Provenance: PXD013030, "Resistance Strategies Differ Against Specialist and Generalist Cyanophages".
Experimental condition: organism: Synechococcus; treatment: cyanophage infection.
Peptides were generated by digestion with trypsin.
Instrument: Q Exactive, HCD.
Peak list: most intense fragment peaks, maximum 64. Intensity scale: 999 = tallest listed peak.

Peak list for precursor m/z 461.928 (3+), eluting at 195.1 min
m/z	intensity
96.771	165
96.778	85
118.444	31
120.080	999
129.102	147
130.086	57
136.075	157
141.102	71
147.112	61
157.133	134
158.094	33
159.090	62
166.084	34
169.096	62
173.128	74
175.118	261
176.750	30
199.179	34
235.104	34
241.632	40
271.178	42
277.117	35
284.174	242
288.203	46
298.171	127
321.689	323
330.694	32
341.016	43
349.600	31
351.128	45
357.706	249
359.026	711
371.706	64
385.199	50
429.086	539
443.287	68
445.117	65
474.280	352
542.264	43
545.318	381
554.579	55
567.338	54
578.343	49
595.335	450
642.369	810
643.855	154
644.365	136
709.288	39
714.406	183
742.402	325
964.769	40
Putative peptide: PMRPLFPAWLR 0.99
Mods: none | Monoisotopic mass: 1382.7645 Da | Share of listed intensity explained: 59% | Backbone bonds with an ion: 10 of 10 | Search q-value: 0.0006 | Observed mass: 1382.762 Da | Order not shown by the fragments: none
Assigned peaks: 120.080 -> immonium F | 141.102 -> internal PA-CO | 158.094 -> y1-NH3 | 159.090 -> immonium W | 169.096 -> internal PA | 175.118 -> y1 | 241.632 -> b4++ | 271.178 -> y2-NH3 | 288.203 -> y2 | 298.171 -> b5++ | 321.689 -> y5++ | 371.706 -> b6++ | 385.199 -> b3 | 474.280 -> y3 | 545.318 -> y4 | 567.338 -> a5 | 578.343 -> y9++ | 595.335 -> b5 | 642.369 -> y5 | 643.855 -> y10++ | 714.406 -> a6 | 742.402 -> b6